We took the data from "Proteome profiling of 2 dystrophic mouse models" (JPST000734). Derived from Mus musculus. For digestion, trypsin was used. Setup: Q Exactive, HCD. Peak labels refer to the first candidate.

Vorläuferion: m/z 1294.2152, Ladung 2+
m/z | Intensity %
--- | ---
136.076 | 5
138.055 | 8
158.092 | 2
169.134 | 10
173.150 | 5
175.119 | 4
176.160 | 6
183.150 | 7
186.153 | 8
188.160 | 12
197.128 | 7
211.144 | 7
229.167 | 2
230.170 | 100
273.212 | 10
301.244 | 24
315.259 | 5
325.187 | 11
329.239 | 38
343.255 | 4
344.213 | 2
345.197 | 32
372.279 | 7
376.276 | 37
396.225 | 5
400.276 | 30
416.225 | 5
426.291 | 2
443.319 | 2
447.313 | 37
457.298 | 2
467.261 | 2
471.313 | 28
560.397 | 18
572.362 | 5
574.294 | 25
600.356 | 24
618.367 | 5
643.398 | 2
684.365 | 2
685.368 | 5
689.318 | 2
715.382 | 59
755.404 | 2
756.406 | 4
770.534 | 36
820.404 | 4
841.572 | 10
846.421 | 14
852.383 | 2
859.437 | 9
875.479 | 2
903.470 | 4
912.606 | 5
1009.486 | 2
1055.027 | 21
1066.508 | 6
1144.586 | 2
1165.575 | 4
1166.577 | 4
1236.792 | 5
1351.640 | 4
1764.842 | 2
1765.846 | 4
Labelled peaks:
376.276  y(1) +K(+229.16)
447.313  y(2) +A
560.397  y(3) +I
770.534  y(5) +PI
841.572  y(6) +A
912.606  y(7) +A
1236.792  y(10) +PVQ
329.239  b(1) +(+229.16)-V
400.276  b(2) +A
471.313  b(3) +A
600.356  b(4) +E
715.382  b(5) +N(+0.98)
846.421  b(6) +M
1009.486  b(7) +Y
1066.508  b(8) +G
1165.575  b(9) +V
1351.640  b(11) +GE
301.244  a(1)
372.279  a(2)
443.319  a(3)
572.362  a(4)
169.134  internal PV-CO
183.150  internal PI-CO
197.128  internal PV
211.144  internal PI
325.187  internal PVQ
396.225  internal PVQA
467.261  internal PVQAA
136.076  Imm-Y
230.170  whole tag
1166.577  b(9) isotope
Top candidate: (+229.16)-VAAEN(+0.98)MYGVGEPVQAAPIIAK(+229.16) 99%
Formula: C111[13C]8H193N25[15N]2O34S
Calculated mass: 2586.4133 Da
Precursor mass error: +1.0 ppm
Share of listed intensity explained: 73%
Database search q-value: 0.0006
Protein: Titin (Ttn, A2ASS6)
Residues: 15646-15666
Protein's organism: Mus musculus